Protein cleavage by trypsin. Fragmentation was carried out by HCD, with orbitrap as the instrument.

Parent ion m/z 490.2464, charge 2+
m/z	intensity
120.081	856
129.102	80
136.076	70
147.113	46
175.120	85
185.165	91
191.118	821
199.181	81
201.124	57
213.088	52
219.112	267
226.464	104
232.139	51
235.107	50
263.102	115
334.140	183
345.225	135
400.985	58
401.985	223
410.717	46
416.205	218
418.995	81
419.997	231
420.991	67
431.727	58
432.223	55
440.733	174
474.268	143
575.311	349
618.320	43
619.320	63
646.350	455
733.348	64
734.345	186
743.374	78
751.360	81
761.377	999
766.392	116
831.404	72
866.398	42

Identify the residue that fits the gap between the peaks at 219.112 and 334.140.
Observed difference: 115.028. Matching residue: aspartate (D). Residue mass: 115.027.

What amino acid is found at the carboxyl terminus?
R (arginine).

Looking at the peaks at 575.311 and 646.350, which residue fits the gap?
The residue mass of alanine (A) is 71.037, which matches the gap of 71.039.

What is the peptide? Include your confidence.
AFDATELGR
Match confidence: 99%

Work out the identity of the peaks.
120.081	immonium F
175.120	y1
191.118	a2
219.112	b2
232.139	y2
235.107	internal FD-CO
263.102	internal FD
334.140	b3
345.225	y3
474.268	y4
575.311	y5
646.350	y6
743.374	y7-H2O
761.377	y7